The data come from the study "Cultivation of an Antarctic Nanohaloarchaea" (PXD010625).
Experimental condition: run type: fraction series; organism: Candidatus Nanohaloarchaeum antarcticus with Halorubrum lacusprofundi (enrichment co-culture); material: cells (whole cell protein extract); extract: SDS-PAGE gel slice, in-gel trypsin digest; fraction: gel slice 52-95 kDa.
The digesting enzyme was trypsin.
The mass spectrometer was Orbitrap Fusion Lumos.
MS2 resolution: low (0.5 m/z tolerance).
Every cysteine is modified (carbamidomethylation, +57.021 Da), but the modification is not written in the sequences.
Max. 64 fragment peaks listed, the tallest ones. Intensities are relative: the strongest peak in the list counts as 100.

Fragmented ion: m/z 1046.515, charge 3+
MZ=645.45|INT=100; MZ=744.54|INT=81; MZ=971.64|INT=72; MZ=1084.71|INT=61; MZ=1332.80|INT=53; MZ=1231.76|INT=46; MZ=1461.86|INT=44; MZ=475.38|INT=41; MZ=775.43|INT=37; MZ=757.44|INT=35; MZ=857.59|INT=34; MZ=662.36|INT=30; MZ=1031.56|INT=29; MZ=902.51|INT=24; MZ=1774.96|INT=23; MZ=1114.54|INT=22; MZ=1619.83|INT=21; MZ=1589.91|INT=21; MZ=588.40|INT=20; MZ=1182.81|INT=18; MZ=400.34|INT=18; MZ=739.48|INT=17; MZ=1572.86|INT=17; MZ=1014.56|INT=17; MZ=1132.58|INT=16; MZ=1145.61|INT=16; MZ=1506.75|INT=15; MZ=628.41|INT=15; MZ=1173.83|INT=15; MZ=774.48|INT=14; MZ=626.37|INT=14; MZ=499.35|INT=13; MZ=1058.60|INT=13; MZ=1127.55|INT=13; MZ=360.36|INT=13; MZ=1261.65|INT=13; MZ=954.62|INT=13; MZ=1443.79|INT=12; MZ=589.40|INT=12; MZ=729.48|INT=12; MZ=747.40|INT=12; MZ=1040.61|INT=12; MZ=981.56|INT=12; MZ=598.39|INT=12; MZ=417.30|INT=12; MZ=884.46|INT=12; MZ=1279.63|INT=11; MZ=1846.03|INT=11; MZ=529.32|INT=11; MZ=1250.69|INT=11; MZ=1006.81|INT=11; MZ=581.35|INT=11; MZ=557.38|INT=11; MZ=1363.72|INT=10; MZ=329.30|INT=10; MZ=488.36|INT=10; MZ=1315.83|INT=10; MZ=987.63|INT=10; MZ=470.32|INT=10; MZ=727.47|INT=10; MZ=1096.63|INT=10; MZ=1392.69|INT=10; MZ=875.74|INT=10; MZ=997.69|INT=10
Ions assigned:
360.36  y3 +NVK
475.38  y4 +D
588.40  y5 +I
645.45  y6 +G
744.54  y7 +V
857.59  y8 +I
971.64  y9 +N
1084.71  y10 +L
1231.76  y11 +F
1332.80  y12 +T
1461.86  y13 +E
1589.91  y14 +Q
1774.96  y16 +GQ
1846.03  y17 +A
662.36  b7
775.43  b8 +L
987.63  b10 +PD
1058.60  b11 +A
1145.61  b12 +S
1363.72  b14 +FA
628.41  y6-NH3
727.47  y7-NH3
1315.83  y12-NH3
1443.79  y13-H2O
1572.86  y14-NH3
1031.56  y19-H2O^2+
329.30  b4-H2O
400.34  b5-H2O
529.32  b6-H2O
757.44  b8-H2O
1127.55  b12-H2O
747.40  a8
Putative peptide: SSATAEDLPDASFAGQQETFLNIVGIDNVK
Estimated confidence: firm
PTMs: none
Molecular formula: C136H213N35O50
Theoretical neutral mass: 3136.5201 Da
Bonds covered: 19 of 29
Neutral mass: 3136.523 Da
Stretches of unproven order: S1-D7, P9-D10, G15-Q16, N28-K30